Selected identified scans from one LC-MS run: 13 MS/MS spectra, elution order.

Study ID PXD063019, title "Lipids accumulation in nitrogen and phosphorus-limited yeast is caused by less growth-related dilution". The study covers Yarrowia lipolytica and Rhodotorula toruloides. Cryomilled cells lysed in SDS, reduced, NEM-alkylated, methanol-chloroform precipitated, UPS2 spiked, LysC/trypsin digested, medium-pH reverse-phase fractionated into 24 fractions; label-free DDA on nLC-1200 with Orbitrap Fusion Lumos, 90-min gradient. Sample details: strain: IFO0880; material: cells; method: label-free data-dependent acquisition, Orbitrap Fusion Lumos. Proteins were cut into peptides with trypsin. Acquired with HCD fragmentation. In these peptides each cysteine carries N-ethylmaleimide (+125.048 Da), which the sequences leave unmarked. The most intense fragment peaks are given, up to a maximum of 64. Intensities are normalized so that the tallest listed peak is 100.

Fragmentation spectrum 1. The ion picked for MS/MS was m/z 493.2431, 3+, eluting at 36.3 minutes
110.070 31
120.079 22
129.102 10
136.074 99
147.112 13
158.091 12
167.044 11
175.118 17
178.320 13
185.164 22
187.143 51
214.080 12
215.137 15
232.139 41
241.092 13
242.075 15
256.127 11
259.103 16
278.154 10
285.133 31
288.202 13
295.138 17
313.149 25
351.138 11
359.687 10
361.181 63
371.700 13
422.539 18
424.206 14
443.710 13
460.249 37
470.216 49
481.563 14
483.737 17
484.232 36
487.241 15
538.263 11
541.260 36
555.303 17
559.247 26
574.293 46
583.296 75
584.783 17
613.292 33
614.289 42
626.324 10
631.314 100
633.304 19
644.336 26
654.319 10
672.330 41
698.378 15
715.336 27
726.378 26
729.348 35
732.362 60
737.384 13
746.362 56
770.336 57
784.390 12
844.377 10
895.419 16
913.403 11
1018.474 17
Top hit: FHNALYTGNVEGR
Probability: 0.99
Mods: none
Share of listed intensity explained: 53%
Bonds covered: 10 of 12
Peak annotations: 175.12 y1, 232.14 y2, 361.18 y3, 460.25 y4, 574.29 y5, 631.31 y6, 732.36 y7, 895.42 y8, 285.13 b2, 470.22 b4, 583.30 b5, 746.36 b6, 424.21 b7 2+, 1018.47 b9, 158.09 y1-NH3, 614.29 y6-NH3, 715.34 y7-NH3, 443.71 b8-H2O 2+, 555.30 a5, 487.24 precursor-H2O 3+, 110.07 imm H, 120.08 imm F, 136.07 imm Y

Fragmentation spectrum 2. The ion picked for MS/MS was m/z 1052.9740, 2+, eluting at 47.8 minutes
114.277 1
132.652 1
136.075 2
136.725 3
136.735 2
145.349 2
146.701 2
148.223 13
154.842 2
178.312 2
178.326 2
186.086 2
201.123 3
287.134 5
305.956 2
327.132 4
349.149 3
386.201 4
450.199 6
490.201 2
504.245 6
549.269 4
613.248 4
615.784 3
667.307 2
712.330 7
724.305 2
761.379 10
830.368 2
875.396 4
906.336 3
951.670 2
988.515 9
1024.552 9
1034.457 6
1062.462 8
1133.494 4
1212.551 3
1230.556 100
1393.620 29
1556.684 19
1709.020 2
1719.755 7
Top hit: VTGQYYYPAGEDGTEGELR
Probability: 0.90
Mods: none
Share of listed intensity explained: 73%
Bonds covered: 8 of 18
Peak annotations: 761.38 y7, 1062.46 y10, 1133.49 y11, 1230.56 y12, 615.78 y12 2+, 1393.62 y13, 1556.68 y14, 1719.76 y15, 201.12 b2, 386.20 b4, 549.27 b5, 712.33 b6, 875.40 b7, 1212.55 y12-H2O, 186.09 int. GQ, 287.13 int. TGQ, 327.13 int. YY, 349.15 int. GQY, 450.20 int. TGQY, 136.08 imm Y

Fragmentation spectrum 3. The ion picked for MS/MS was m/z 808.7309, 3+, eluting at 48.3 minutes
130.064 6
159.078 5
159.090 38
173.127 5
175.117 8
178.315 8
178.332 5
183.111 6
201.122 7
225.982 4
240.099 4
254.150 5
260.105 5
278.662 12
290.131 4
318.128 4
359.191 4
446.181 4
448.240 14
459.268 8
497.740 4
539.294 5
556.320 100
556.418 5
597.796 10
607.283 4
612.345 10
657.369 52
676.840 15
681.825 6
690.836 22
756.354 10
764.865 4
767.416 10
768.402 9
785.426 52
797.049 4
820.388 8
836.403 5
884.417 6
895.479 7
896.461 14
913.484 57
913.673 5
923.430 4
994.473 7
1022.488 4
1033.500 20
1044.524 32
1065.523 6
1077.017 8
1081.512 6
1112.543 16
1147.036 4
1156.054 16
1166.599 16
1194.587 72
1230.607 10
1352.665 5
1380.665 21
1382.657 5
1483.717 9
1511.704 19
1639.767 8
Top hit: LSASPRPGAGGGGEWMQQTPGGGLR
Probability: 0.99
Mods: none
Share of listed intensity explained: 86%
Bonds covered: 13 of 24
Peak annotations: 175.12 y1, 459.27 y5, 556.32 y6, 278.66 y6 2+, 657.37 y7, 785.43 y8, 913.48 y9, 1044.52 y10, 1230.61 y11, 1033.50 y21 2+, 1077.02 y22 2+, 1112.54 y23 2+, 1156.05 y24 2+, 201.12 b2, 359.19 b4, 612.35 b6, 1194.59 b14, 597.80 b14 2+, 1380.67 b15, 690.84 b15 2+, 1511.70 b16, 756.35 b16 2+, 1639.77 b17, 820.39 b17 2+, 884.42 b18 2+, 539.29 y6-NH3, 767.42 y8-H2O, 768.40 y8-NH3, 895.48 y9-H2O, 896.46 y9-NH3, 448.24 y9-H2O 2+, 1147.04 y24-H2O 2+, 183.11 b2-H2O, 254.15 b3-H2O, 681.83 b15-H2O 2+, 173.13 a2, 1352.67 a15, 1483.72 a16, 159.08 int. SA, 260.11 int. MQ, 290.13 int. WM-CO, 318.13 int. WM, 159.09 imm W

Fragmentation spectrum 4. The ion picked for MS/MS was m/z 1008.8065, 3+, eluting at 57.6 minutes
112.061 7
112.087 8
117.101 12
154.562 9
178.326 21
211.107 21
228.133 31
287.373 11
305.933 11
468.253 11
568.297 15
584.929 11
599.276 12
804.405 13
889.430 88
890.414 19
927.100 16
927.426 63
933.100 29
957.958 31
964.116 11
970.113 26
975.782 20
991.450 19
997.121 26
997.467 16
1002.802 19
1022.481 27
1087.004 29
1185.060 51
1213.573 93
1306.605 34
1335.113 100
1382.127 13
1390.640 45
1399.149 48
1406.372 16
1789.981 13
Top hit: VQQGGEGPVEEHPGMELDRELEYGVGGR
Probability: 0.90
Mods: none
Share of listed intensity explained: 69%
Bonds covered: 11 of 27
Peak annotations: 568.30 y10 2+, 889.43 y16 2+, 957.96 y17 2+, 1022.48 y18 2+, 1087.00 y19 2+, 1185.06 y21 2+, 1213.57 y22 2+, 1306.61 y24 2+, 1335.11 y25 2+, 890.41 y25 3+, 1399.15 y26 2+, 933.10 y26 3+, 975.78 y27 3+, 228.13 b2, 599.28 b6, 1390.64 y26-NH3 2+, 211.11 b2-NH3, 1002.80 precursor-H2O 3+, 112.09 imm R-NH3

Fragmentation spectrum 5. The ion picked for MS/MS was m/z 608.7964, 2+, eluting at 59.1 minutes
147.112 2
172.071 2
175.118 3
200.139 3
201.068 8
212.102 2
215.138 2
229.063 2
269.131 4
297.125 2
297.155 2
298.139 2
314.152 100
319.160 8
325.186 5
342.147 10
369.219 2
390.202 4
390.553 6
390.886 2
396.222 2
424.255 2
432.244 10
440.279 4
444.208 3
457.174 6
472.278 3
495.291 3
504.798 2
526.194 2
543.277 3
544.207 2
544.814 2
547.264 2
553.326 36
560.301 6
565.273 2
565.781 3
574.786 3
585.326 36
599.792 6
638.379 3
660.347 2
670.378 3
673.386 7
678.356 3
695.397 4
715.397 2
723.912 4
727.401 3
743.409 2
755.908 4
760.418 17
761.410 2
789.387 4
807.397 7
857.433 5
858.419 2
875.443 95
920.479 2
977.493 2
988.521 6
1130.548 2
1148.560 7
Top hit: CIDSLQLGDK
Probability: 0.99
Mods: only the fixed ones
Share of listed intensity explained: 60%
Bonds covered: 8 of 9
Peak annotations: 147.11 y1, 319.16 y3, 432.24 y4, 560.30 y5, 673.39 y6, 760.42 y7, 875.44 y8, 988.52 y9, 342.15 b2, 457.17 b3, 544.21 b4, 543.28 y5-NH3, 857.43 y8-H2O, 858.42 y8-NH3, 526.19 b4-H2O, 201.07 a1, 314.15 a2, 599.79 precursor-H2O 2+, 444.21 int. DSLQ

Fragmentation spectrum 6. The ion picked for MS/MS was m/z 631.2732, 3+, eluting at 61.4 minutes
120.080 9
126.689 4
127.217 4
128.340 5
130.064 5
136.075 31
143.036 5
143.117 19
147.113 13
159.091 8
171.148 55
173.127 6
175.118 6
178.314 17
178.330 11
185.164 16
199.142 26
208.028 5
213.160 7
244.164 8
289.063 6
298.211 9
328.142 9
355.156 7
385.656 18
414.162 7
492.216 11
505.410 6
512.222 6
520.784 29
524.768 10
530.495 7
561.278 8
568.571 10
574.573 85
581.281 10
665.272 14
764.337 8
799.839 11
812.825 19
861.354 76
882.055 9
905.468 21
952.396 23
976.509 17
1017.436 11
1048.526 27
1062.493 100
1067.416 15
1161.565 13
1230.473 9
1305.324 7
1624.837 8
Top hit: AVPGAEHYDGMVDCFR
Probability: 0.99
Mods: only the fixed ones
Share of listed intensity explained: 37%
Bonds covered: 8 of 15
Peak annotations: 175.12 y1, 665.27 y4, 764.34 y5, 952.40 y7, 1067.42 y8, 1230.47 y9, 812.83 y13 2+, 861.35 y14 2+, 574.57 y14 3+, 143.12 a2, 492.22 int. PGAEH, 120.08 imm F, 136.08 imm Y

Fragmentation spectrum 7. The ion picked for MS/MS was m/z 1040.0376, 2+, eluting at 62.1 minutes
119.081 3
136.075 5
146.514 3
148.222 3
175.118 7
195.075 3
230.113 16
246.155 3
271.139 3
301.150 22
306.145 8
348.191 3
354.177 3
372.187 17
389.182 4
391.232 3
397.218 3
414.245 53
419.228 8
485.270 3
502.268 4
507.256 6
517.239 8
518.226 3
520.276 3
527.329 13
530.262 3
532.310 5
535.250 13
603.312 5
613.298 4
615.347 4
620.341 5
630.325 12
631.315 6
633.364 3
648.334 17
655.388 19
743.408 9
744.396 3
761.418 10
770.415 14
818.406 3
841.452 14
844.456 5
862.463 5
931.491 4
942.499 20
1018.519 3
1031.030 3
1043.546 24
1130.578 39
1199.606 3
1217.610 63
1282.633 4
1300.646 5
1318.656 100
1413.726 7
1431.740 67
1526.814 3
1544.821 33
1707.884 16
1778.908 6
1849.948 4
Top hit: TQAAYLLTSSTTADQLPAAR
Probability: 0.99
Mods: none
Share of listed intensity explained: 91%
Bonds covered: 17 of 19
Peak annotations: 175.12 y1, 246.16 y2, 414.25 y4, 527.33 y5, 655.39 y6, 770.42 y7, 841.45 y8, 942.50 y9, 1043.55 y10, 1130.58 y11, 1217.61 y12, 1318.66 y13, 1431.74 y14, 1544.82 y15, 1707.88 y16, 1849.95 y18, 230.11 b2, 301.15 b3, 372.19 b4, 535.25 b5, 648.33 b6, 761.42 b7, 862.46 b8, 397.22 y4-NH3, 1199.61 y12-H2O, 1300.65 y13-H2O, 1413.73 y14-H2O, 1526.81 y15-H2O, 354.18 b4-H2O, 517.24 b5-H2O, 518.23 b5-NH3, 630.33 b6-H2O, 743.41 b7-H2O, 744.40 b7-NH3, 844.46 b8-H2O, 931.49 b9-H2O, 1018.52 b10-H2O, 507.26 a5, 620.34 a6, 1031.03 precursor-H2O 2+, 271.14 int. QAA, 306.15 int. AAY, 348.19 int. AYL, 419.23 int. AAYL, 136.08 imm Y

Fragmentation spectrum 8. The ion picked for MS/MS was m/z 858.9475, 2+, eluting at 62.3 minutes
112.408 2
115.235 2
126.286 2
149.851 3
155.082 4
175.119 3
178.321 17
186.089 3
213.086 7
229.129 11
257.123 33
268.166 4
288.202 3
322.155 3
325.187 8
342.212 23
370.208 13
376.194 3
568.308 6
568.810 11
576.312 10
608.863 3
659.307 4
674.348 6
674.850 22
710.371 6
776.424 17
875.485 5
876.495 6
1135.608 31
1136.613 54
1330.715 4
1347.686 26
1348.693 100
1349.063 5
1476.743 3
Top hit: IGAGAPDPYVSISISNR
Probability: 0.90
Mods: none
Share of listed intensity explained: 40%
Bonds covered: 7 of 16
Peak annotations: 175.12 y1, 376.19 y3, 576.31 y5, 776.42 y7, 875.49 y8, 1135.61 y10, 568.31 y10 2+, 1347.69 y12, 674.35 y12 2+, 370.21 b5, 342.21 a5, 186.09 int. GAG, 257.12 int. GAGA, 659.31 int. PDPYVS

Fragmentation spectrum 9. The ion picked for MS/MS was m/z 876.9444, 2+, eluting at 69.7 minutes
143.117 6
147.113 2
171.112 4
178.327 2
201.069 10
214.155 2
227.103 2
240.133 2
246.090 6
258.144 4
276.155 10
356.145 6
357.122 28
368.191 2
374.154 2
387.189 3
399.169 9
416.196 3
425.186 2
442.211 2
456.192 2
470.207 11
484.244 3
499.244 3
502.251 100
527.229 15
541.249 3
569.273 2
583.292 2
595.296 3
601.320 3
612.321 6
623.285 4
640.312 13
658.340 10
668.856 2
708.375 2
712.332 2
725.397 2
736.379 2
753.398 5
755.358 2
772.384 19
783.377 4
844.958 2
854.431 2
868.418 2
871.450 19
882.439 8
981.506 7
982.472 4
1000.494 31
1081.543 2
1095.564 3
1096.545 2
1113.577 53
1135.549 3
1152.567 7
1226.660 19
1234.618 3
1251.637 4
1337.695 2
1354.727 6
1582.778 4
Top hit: AVCQILEVNGVPEEK
Probability: 0.99
Mods: only the fixed ones
Share of listed intensity explained: 89%
Bonds covered: 12 of 14
Peak annotations: 147.11 y1, 276.16 y2, 502.25 y4, 601.32 y5, 658.34 y6, 772.38 y7, 871.45 y8, 1000.49 y9, 1113.58 y10, 1226.66 y11, 1354.73 y12, 1582.78 y13, 171.11 b2, 399.17 b3, 527.23 b4, 640.31 b5, 753.40 b6, 882.44 b7, 981.51 b8, 1152.57 b10, 1251.64 b11, 258.14 y2-H2O, 387.19 y3-H2O, 484.24 y4-H2O, 755.36 y7-NH3, 854.43 y8-NH3, 1096.55 y10-NH3, 1337.70 y12-NH3, 668.86 y12-H2O 2+, 783.38 y13-NH3 2+, 623.29 b5-NH3, 1135.55 b10-NH3, 1234.62 b11-NH3, 143.12 a2, 612.32 a5, 725.40 a6, 227.10 int. PE, 356.15 int. PEE, 357.12 int. CQ, 368.19 int. NGVP, 456.19 int. VCQ, 470.21 int. CQI, 569.27 int. VCQI, 583.29 int. CQIL

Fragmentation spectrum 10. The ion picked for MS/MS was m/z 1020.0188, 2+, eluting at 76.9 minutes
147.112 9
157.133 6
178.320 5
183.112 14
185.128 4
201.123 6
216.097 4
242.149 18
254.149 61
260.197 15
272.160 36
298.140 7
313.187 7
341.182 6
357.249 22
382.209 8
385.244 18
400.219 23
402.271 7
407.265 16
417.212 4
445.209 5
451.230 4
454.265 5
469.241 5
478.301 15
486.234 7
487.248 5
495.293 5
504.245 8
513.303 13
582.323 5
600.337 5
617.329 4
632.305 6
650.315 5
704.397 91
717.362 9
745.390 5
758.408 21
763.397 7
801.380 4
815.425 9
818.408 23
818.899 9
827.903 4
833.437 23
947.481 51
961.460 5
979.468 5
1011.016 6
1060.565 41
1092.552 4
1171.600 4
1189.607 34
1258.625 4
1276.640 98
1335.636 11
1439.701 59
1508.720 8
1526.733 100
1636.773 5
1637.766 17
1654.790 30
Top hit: ISALQSYSELNEPEAFLK
Probability: 0.99
Mods: none
Share of listed intensity explained: 87%
Bonds covered: 15 of 17
Peak annotations: 147.11 y1, 260.20 y2, 407.27 y3, 478.30 y4, 704.40 y6, 833.44 y7, 947.48 y8, 1060.57 y9, 1189.61 y10, 1276.64 y11, 1439.70 y12, 1526.73 y13, 1654.79 y14, 827.90 y14 2+, 201.12 b2, 272.16 b3, 385.24 b4, 513.30 b5, 600.34 b6, 763.40 b7, 979.47 b9, 1092.55 b10, 1335.64 b12, 815.43 y7-H2O, 1171.60 y10-H2O, 1258.63 y11-H2O, 1508.72 y13-H2O, 1636.77 y14-H2O, 1637.77 y14-NH3, 818.90 y14-H2O 2+, 183.11 b2-H2O, 254.15 b3-H2O, 495.29 b5-H2O, 582.32 b6-H2O, 745.39 b7-H2O, 961.46 b9-H2O, 357.25 a4, 1011.02 precursor-H2O 2+, 157.13 int. AL-CO, 185.13 int. AL, 216.10 int. QS, 242.15 int. LQ, 298.14 int. PEA, 313.19 int. ALQ, 400.22 int. SALQ, 445.21 int. PEAF

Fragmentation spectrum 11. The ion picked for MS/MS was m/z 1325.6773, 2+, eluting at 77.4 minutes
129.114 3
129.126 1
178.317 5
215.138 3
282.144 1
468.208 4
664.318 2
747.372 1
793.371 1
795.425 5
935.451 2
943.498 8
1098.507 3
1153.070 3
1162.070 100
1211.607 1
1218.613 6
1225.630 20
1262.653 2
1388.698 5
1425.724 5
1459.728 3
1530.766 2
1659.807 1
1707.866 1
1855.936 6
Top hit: TLLPPSGEPVEAAYPGQPVEVTGWR
Probability: 0.90
Mods: none
Share of listed intensity explained: 92%
Bonds covered: 10 of 24
Peak annotations: 747.37 y6, 943.50 y8, 1225.63 y11, 1388.70 y12, 1459.73 y13, 1530.77 y14, 1659.81 y15, 1855.94 y17, 1162.07 y22 2+, 1218.61 y23 2+, 215.14 b2, 795.43 b8, 1262.65 b13, 1425.72 b14, 1707.87 b17, 1153.07 y22-H2O 2+, 282.14 int. PPS, 468.21 int. PPSGE, 129.11 imm R

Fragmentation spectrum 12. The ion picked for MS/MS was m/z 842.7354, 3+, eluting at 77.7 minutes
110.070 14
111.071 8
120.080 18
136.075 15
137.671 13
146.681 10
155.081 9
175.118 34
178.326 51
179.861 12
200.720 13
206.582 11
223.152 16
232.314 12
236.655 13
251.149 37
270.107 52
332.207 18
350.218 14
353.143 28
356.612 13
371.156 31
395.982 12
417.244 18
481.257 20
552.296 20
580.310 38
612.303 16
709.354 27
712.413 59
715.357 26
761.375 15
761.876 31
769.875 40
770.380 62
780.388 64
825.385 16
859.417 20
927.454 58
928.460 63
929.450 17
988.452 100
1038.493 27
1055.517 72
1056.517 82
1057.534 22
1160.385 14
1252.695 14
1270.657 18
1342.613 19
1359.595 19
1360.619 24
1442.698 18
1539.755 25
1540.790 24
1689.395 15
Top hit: HLVMAYSGEPGDTIQFAEYIER
Probability: 0.99
Mods: none
Share of listed intensity explained: 65%
Bonds covered: 14 of 21
Peak annotations: 175.12 y1, 417.24 y3, 580.31 y4, 709.35 y5, 780.39 y6, 927.45 y7, 1055.52 y8, 769.88 y13 2+, 251.15 b2, 350.22 b3, 481.26 b4, 552.30 b5, 715.36 b6, 859.42 b8, 988.45 b9, 1038.49 y8-NH3, 825.39 y14-H2O 2+, 332.21 b3-H2O, 223.15 a2, 155.08 int. PG, 270.11 int. PGD, 371.16 int. SGEP, 110.07 imm H, 120.08 imm F, 136.08 imm Y, 770.38 y13 2+ isotope, 928.46 y7 isotope, 1056.52 y8 isotope

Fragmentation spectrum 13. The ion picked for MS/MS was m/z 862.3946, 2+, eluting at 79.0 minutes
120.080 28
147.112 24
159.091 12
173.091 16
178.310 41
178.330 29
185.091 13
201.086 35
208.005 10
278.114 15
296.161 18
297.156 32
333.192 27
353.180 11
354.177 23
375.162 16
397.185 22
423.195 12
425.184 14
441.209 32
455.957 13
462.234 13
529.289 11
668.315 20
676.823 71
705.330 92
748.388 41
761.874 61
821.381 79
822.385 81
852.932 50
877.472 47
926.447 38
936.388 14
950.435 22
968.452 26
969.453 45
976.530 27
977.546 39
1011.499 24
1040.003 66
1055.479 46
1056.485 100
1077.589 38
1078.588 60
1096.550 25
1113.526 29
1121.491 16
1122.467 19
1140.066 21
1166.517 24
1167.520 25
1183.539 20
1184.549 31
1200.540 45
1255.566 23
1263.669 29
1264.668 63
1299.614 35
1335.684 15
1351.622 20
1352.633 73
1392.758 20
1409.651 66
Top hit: GYGFVSYSDPEDFLK
Probability: 0.90
Mods: none
Share of listed intensity explained: 14%
Bonds covered: 7 of 14
Peak annotations: 147.11 y1, 748.39 y6, 950.44 y8, 1113.53 y9, 1200.54 y10, 1299.61 y11, 278.11 b3, 425.18 b4, 1183.54 y10-NH3, 397.19 a4, 120.08 imm F